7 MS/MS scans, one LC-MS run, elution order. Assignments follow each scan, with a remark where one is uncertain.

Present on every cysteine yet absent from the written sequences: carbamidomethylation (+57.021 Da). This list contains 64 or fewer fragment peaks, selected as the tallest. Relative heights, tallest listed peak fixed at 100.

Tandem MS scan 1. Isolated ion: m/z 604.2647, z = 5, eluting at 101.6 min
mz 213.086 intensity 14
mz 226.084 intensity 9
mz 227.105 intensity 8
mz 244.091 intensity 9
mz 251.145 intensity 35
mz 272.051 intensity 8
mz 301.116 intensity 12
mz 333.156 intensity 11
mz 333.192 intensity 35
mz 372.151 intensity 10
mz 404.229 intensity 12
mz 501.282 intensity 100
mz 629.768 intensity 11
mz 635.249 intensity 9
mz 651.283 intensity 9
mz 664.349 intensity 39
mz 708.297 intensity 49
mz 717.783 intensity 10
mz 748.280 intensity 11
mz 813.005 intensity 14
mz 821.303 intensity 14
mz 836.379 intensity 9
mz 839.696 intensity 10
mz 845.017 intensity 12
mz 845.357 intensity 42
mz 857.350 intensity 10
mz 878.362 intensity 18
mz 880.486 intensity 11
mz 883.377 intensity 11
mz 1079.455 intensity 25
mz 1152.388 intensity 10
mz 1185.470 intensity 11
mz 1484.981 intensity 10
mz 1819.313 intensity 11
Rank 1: IAGENPDYHTEDLFNAIENGDYPAWK plus a calcium ion in place of two protons (+37.947 Da), site not determined, probability 0.40 or something else, probability 0.60
Peaks accounted for: 213.086 [int. PD]; 226.084 [int. EN-H2O]; 244.091 [int. EN]; 251.145 [y4++]; 301.116 [int. GEN]; 333.156 [int. FNA]; 333.192 [y2]; 372.151 [int. AGEN]; 404.229 [y3]; 501.282 [y4]; 651.283 [y11++]; 664.349 [y5]; 708.297 [y12++]; 836.379 [y7]; 845.017 [y21+++]; 1079.455 [y18++]

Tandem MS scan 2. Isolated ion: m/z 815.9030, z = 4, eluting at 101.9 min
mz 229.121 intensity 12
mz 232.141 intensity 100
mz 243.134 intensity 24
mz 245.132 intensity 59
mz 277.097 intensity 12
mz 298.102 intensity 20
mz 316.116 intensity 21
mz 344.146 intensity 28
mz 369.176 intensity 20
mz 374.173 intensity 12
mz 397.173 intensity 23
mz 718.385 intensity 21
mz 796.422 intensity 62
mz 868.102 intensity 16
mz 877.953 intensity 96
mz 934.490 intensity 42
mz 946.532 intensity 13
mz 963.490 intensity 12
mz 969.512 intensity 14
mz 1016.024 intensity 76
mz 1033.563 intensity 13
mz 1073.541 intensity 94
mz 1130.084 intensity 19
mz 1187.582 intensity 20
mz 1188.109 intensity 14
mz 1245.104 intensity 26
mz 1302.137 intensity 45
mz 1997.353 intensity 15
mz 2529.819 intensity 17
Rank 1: MIEEGVLDDIDYLYGVHVRPIQETQN(deam)GR, probability 0.90
Modifications: deamidation on N26
Bond coverage: 13 of 27
Protein's organism: Bacillus subtilis
Peaks accounted for: 229.121 [int. LD]; 232.141 [y2]; 243.134 [int. IE]; 245.132 [b2]; 298.102 [int. EEG-H2O]; 316.116 [int. EEG]; 344.146 [int. LDD]; 374.173 [b3]; 718.385 [y12++]; 796.422 [y14++]; 868.102 [y22+++]; 877.953 [y15++]; 934.490 [y16++]; 1016.024 [y17++]; 1073.541 [y18++]; 1130.084 [y19++]; 1187.582 [y20++]; 1245.104 [y21++]

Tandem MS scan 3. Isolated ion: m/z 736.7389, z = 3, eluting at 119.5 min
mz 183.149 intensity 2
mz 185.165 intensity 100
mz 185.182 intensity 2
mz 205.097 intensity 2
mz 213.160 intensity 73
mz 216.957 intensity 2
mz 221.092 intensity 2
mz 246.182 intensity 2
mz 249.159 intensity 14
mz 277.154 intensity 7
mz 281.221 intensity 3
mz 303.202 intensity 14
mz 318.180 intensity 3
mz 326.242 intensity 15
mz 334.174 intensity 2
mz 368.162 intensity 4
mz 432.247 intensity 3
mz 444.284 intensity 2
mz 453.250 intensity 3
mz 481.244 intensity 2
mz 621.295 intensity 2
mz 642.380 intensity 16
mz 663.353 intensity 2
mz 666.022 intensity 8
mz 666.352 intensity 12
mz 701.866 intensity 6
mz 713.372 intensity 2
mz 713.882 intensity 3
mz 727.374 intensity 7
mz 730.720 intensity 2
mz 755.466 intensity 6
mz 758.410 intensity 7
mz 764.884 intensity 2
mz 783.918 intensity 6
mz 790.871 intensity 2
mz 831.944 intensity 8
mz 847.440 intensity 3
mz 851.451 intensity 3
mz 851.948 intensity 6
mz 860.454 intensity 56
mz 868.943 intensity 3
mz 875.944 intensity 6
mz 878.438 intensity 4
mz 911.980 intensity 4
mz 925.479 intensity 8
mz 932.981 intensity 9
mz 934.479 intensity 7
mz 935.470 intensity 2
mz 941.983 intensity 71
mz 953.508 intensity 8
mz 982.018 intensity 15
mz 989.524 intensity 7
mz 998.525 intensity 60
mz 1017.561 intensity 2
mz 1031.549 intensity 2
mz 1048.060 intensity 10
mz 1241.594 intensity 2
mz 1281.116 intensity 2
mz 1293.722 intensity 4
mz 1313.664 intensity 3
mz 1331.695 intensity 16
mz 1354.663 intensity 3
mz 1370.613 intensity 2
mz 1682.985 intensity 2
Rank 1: LVIYGFLAPVVNELPIEGVK plus a calcium ion in place of two protons (+37.947 Da), site not determined, probability 0.90
Protein's organism: Bacillus subtilis
Peaks accounted for: 185.165 [a2]; 205.097 [int. GF]; 213.160 [b2]; 221.092 [int. YG]; 246.182 [y2]; 249.159 [int. IY-CO]; 277.154 [int. IY]; 303.202 [y3]; 318.180 [int. GFL]; 326.242 [b3]; 334.174 [int. IYG]; 368.162 [int. YGF]; 432.247 [y4]; 481.244 [int. IYGF]; 642.380 [y6]; 666.022 [y18+++]; 666.352 [y12++]; 701.866 [y13++]; 755.466 [y7]; 758.410 [y14++]; 831.944 [y15++]; 851.451 [y16-H2O++]; 851.948 [y16-NH3++]; 860.454 [y16++]; 932.981 [y17-H2O++]; 941.983 [y17++]; 989.524 [y18-H2O++]; 998.525 [y18++]; 1048.060 [y19++]; 1313.664 [y12-H2O]; 1331.695 [y12]

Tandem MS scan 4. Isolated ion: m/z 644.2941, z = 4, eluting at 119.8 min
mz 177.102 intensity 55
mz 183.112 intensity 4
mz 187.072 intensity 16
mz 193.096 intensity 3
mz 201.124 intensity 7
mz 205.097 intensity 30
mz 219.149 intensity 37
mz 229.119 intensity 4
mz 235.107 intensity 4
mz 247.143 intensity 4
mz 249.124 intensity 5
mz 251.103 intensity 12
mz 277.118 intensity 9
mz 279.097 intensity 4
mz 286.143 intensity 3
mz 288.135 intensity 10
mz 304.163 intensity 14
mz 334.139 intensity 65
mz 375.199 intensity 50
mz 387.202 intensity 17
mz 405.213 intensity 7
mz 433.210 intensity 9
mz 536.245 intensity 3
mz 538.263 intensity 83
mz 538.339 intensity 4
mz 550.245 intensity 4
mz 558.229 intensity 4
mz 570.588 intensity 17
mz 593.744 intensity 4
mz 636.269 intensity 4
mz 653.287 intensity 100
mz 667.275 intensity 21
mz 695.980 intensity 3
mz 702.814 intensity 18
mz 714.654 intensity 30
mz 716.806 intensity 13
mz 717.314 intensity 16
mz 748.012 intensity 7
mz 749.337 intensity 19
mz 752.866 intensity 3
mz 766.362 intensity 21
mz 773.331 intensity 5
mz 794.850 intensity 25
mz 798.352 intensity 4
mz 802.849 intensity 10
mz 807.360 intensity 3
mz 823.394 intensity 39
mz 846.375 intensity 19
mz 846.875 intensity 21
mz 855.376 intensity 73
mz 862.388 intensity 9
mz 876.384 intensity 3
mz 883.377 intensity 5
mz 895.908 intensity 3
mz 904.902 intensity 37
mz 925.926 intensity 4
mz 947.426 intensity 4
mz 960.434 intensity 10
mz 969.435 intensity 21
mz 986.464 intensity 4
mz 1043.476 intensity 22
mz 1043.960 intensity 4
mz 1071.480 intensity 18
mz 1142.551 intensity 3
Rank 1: ADFVGFEVPDAFVVGYGLDYAER with a potassium ion in place of a proton (+37.956 Da) (unlocalised), probability 0.90
Protein's organism: Bacillus subtilis
Peaks accounted for: 177.102 [int. GF-CO]; 187.072 [b2]; 201.124 [int. EV-CO]; 205.097 [int. GF]; 219.149 [int. FV-CO]; 229.119 [int. EV]; 235.107 [int. YA]; 247.143 [int. FV]; 249.124 [int. FE-CO]; 251.103 [int. DY-CO]; 277.118 [int. FE]; 279.097 [int. DY]; 304.163 [y2]; 334.139 [b3]; 375.199 [y3]; 405.213 [a4]; 433.210 [b4]; 538.263 [y4]; 636.269 [y5-NH3]; 653.287 [y5]; 749.337 [y6-NH3]; 766.362 [y6]; 798.352 [y14-NH3++]; 823.394 [y7]; 846.375 [y15-H2O++]; 846.875 [y15-NH3++]; 855.376 [y15++]; 895.908 [y16-H2O++]; 904.902 [y16++]; 960.434 [y17-H2O++]; 969.435 [y17++]; 986.464 [y8]; 1043.476 [y9]; 1071.480 [y19++]; 1142.551 [y10]

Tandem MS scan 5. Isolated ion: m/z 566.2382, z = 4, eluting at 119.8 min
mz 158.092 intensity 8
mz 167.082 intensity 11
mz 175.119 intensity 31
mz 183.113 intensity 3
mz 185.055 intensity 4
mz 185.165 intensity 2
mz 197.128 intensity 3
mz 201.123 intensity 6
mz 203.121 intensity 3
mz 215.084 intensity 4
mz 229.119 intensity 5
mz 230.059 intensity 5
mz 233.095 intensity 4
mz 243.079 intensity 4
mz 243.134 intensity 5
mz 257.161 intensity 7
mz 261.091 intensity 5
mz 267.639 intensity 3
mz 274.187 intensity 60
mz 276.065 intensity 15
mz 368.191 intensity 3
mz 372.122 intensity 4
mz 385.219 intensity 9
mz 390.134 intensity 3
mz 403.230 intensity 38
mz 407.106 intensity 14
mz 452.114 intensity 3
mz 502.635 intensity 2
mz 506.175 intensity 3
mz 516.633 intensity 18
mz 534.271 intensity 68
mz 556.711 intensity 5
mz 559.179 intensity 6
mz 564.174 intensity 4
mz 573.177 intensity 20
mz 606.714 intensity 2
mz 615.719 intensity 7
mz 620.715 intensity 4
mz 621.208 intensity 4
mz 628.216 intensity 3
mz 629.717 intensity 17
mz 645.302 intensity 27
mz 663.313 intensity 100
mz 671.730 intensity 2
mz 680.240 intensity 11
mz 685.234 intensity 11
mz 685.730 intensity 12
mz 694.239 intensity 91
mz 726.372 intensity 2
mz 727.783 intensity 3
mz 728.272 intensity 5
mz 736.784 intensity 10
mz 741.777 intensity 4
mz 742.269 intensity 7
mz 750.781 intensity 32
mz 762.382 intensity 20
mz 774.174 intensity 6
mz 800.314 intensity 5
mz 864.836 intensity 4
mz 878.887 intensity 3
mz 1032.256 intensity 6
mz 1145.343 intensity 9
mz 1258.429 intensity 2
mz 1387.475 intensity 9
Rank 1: CDMVDDEELLELVEMEVR, carrying a calcium ion in place of two protons (+37.947 Da) at an undetermined site, probability 0.90
Peaks accounted for: 158.092 [y1-NH3]; 175.119 [y1]; 201.123 [int. VE-CO]; 229.119 [int. VE]; 233.095 [int. EM-CO]; 243.079 [int. EM-H2O]; 243.134 [int. EL]; 257.161 [y2-NH3]; 261.091 [int. EM]; 267.639 [y4++]; 274.187 [y2]; 276.065 [b2]; 372.122 [int. EME-H2O]; 385.219 [y3-H2O]; 390.134 [int. EME]; 403.230 [y3]; 407.106 [b3]; 506.175 [b4]; 534.271 [y4]; 645.302 [y5-H2O]; 663.313 [y5]; 762.382 [y6]; 774.174 [b6]; 878.887 [y14++]; 1032.256 [b8]; 1145.343 [b9]; 1258.429 [b10]; 1387.475 [b11]

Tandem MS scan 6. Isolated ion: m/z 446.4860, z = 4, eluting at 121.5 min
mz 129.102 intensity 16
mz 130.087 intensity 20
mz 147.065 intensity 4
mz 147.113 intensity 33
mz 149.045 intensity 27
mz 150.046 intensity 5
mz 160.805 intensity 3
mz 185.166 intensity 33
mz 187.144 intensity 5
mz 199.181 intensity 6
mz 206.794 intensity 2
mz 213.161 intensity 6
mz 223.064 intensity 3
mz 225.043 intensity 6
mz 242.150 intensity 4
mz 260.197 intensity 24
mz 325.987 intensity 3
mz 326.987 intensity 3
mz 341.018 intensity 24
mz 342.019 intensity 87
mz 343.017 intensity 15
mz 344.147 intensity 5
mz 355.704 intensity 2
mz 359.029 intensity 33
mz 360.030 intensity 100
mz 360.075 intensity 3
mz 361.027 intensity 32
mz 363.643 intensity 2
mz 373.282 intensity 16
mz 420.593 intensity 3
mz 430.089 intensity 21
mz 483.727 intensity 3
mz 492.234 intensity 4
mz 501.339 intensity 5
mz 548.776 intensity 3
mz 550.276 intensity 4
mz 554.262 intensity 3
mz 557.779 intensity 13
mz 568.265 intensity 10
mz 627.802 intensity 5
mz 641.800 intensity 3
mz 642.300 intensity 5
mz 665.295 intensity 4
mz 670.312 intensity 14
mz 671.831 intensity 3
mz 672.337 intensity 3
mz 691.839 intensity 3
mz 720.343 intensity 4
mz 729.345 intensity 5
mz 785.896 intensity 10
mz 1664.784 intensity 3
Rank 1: IVLDDLIEEGFGALIK + a calcium ion in place of two protons (+37.947 Da) (site open), probability 0.90
Protein's organism: Bacillus subtilis
Peaks accounted for: 129.102 [y1-H2O]; 130.087 [y1-NH3]; 147.113 [y1]; 185.166 [a2]; 187.144 [y3++]; 213.161 [b2]; 242.150 [int. GAL]; 260.197 [y2]; 344.147 [int. LDD]; 373.282 [y3]; 492.234 [y9-H2O++]; 501.339 [y5]; 548.776 [y10-H2O++]; 557.779 [y10++]; 671.831 [y12++]; 672.337 [y12++ 13C]; 720.343 [y13-H2O++]; 729.345 [y13++]; 785.896 [y14++]

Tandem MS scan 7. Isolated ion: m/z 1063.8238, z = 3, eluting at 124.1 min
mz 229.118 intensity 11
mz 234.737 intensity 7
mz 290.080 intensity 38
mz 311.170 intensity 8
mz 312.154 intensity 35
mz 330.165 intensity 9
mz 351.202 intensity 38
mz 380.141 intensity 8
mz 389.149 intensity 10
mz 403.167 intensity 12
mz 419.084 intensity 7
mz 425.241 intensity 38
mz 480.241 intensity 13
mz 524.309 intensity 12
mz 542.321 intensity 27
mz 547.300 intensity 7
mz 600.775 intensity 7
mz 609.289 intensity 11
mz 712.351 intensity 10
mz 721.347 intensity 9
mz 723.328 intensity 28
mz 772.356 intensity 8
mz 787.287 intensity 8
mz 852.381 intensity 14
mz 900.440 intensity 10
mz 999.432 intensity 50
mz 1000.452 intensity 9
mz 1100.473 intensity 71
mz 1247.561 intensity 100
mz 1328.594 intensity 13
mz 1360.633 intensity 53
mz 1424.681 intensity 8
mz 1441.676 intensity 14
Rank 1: N(deam)ITIVDDQGNEQLCEVLFTFENEEFGK, probability 0.99
Modifications: deamidation on N1
Bond coverage: 15 of 26
Protein's organism: Bacillus subtilis
Peaks accounted for: 229.118 [b2]; 290.080 [int. CE]; 312.154 [b3-H2O]; 330.165 [b3]; 351.202 [y3]; 389.149 [int. CEV]; 425.241 [b4-H2O]; 480.241 [y4]; 524.309 [b5-H2O]; 542.321 [b5]; 609.289 [y5]; 721.347 [y12-H2O++]; 723.328 [y6]; 852.381 [y7]; 900.440 [b8]; 999.432 [y8]; 1100.473 [y9]; 1247.561 [y10]; 1328.594 [b12]; 1360.633 [y11]; 1424.681 [b13-NH3]; 1441.676 [b13]

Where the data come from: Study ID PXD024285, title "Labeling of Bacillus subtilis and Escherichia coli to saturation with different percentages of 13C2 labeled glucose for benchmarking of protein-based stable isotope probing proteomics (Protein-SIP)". Organisms in this study: Escherichia coli and Bacillus subtilis subsp. subtilis 6051-HGW. Experimental condition: strain: ATCC 6051; material: cells; medium: Bacillus minimal medium with glucose; treatment: glucose-2-13C labeling; dose: 0% 13C2 glucose (natural abundance). Digest: trypsin. The measurements used Q Exactive Plus as the mass spectrometer and HCD for fragmentation.